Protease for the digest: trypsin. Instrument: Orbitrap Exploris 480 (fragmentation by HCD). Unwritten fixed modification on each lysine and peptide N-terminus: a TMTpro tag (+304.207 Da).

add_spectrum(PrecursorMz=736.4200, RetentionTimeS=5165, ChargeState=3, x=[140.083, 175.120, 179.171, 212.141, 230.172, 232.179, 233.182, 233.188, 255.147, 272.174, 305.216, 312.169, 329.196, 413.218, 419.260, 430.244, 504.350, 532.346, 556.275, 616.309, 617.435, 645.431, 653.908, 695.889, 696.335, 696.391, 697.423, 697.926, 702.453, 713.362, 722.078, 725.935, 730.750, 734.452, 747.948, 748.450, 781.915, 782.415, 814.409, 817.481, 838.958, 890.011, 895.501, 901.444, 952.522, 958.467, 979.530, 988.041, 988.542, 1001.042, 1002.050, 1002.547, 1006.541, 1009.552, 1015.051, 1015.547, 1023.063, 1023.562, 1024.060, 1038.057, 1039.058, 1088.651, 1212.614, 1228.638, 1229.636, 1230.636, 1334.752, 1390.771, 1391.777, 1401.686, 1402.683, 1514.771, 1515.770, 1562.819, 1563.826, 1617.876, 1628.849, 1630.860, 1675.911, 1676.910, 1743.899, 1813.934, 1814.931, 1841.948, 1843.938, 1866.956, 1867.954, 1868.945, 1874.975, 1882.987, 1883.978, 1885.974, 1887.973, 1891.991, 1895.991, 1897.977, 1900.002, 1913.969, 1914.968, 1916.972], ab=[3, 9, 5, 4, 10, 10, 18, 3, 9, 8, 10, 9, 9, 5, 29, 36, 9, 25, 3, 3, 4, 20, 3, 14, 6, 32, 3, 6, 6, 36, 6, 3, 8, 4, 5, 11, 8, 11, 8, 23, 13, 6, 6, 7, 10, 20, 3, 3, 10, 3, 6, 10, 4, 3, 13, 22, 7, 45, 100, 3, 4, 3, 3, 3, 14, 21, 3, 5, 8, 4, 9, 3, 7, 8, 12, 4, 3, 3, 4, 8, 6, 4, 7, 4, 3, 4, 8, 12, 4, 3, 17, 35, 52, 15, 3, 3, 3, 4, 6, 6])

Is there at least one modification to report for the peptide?
Modifications to report: none.

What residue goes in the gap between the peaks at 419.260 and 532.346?
The separation is 113.086, consistent with leucine or isoleucine (L/I) at residue mass 113.084.

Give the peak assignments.
y(1) at 175.120; y(2)-NH3 at 255.147; y(2) at 272.174; tag ion at 305.216; y(3)-NH3 at 312.169; y(3) at 329.196; y(4)-NH3 at 413.218; b(1) at 419.260; y(4) at 430.244; a(2) at 504.350; b(2) at 532.346; y(6) at 616.309; a(3) at 617.435; b(3) at 645.431; b(7) 2+ at 653.908; y(11) 2+ at 695.889; y(7)-NH3 at 696.335; b(8) 2+ at 697.423; b(4) at 702.453; y(7) at 713.362; prec-NH3 3+ at 730.750; b(9) 2+ at 747.948; y(13) 2+ at 781.915; y(13) 2+ iso1 at 782.415; y(8) at 814.409; b(5) at 817.481; y(9) at 901.444; y(10) at 958.467; y(11) at 1390.771; y(13) at 1562.819; y(13) iso1 at 1563.826; y(14) at 1675.911; y(14) iso1 at 1676.910

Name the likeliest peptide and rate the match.
#1 NLLGDKGSTPGETGPR 99%

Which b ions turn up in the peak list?
b1, b2, b3, b4, b5, b7, b8 and b9.